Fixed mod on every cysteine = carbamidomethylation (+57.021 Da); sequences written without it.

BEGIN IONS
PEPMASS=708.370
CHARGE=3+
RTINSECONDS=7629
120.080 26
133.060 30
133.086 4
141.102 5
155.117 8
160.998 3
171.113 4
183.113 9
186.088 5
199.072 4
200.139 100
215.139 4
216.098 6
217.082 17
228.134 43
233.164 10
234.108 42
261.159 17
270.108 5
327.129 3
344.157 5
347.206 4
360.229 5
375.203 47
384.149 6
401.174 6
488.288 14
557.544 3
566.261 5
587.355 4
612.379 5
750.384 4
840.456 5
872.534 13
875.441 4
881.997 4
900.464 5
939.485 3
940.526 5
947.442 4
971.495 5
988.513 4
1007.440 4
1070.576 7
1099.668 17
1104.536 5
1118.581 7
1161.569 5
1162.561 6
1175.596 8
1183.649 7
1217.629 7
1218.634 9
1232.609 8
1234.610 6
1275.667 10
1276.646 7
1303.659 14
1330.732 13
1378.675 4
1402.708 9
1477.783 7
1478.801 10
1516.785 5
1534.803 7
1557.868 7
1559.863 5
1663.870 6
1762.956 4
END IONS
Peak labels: {"imm. F": 120.080, "y1": 133.060, "internal VA": 171.113, "internal GQ": 186.088, "a2": 200.139, "internal TL": 215.139, "y2-18": 216.098, "y2-17": 217.082, "b2": 228.134, "internal IF-28": 233.164, "y2": 234.108, "internal IF": 261.159, "y3-18": 344.157, "a3": 347.206, "internal FLV": 360.229, "b3": 375.203, "y4-18": 401.174, "b4": 488.288, "y5": 566.261, "b5": 587.355, "y17-18^2": 939.485, "b10": 1099.668, "b14": 1557.868}
First choice: NIFLVAATLRPETMFGQTN - 90%
Modified residues: none
Elemental formula: C95H151N25O28S
Cleavages seen: 8 of 18
Organism: Homo sapiens
Precursor neutral mass: 2122.088 Da
Specificity: one end was not made by the enzyme
Residues whose order the peaks leave open: N1-I2, A6-R10, P11-M14, F15-Q17

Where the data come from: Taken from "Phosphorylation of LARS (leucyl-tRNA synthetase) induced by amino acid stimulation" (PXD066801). Species of origin: Homo sapiens. The study asks which post-translational modifications leucyl-tRNA synthetase (LARS) acquires when cells are stimulated with amino acids, linked to its lysosomal, mTORC1-activating role. FLAG-tagged LARS expressed in HEK293T cells was affinity-purified after 24 h amino acid starvation or after 1 h amino acid restimulation, and the LARS gel band was analysed for phosphorylation. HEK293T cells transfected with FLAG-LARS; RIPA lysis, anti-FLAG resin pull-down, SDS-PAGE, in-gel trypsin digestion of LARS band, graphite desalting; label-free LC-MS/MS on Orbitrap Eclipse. The sample: strain: HEK293T; material: cells; genotype: overexpression of FLAG-tagged LARS; extract: anti-FLAG affinity purification, in-gel digest of LARS band. Proteolysis was carried out with trypsin. Instrument used: Orbitrap Eclipse.